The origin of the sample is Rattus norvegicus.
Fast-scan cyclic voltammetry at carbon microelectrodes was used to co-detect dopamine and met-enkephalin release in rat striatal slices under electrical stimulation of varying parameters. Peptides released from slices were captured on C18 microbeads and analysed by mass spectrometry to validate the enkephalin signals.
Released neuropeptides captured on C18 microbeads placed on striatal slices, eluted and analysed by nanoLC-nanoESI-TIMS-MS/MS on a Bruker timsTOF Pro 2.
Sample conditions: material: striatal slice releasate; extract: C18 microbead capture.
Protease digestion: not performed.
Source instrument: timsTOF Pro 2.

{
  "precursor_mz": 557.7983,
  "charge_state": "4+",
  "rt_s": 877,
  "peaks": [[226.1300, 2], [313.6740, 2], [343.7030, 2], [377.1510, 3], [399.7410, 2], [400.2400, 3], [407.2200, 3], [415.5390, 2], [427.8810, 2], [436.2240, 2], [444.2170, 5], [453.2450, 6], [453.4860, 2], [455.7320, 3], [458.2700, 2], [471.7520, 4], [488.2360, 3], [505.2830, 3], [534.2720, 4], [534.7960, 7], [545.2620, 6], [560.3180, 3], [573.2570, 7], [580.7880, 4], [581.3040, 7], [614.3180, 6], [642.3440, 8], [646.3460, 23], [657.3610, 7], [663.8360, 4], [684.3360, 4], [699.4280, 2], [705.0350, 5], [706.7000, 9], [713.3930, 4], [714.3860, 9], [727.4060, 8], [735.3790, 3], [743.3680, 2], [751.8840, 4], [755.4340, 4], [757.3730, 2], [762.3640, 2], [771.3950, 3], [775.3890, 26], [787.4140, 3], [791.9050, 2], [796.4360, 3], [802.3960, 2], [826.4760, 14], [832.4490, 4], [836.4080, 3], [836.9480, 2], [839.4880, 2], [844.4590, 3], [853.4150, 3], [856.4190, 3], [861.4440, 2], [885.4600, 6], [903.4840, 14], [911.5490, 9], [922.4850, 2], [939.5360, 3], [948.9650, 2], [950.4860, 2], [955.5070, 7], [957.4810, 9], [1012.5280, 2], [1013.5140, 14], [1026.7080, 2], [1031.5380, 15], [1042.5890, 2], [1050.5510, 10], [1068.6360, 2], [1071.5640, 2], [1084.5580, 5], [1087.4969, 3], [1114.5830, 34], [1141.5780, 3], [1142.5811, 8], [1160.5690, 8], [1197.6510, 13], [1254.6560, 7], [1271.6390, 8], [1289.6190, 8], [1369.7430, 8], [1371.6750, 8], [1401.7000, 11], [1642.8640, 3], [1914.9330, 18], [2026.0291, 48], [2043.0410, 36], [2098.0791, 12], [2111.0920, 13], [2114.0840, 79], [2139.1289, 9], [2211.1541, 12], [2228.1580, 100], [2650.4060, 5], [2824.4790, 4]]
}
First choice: LAKREEVLEEGAKEARSELA - 99%
Modifications: none; Theoretical neutral mass: 2227.1808 Da; Explained intensity: 52%; Cleavages seen: 12 of 19; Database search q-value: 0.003
Matched peaks: 2228.16 parent, 2026.03 b18, 1114.58 parent++, 775.39 y7, 646.35 y6, 1031.54 y10, 1013.51 b18++, 826.48 b7, 903.48 y8, 1197.65 b10, 2098.08 y19-NH3, 1050.55 b9-H2O, 911.55 a8, 957.48 y9-NH3, 2139.13 b19, 1160.57 y11, 1271.64 y12-H2O, 727.41 b6, 1142.58 y11-H2O, 1289.62 y12, 534.80 b9++, 1254.66 b11, 885.46 y8-H2O, 444.22 internal EARS, 580.79 y11++, 939.54 b8, 791.91 b14++, 757.37 y7-H2O, 948.97 b17++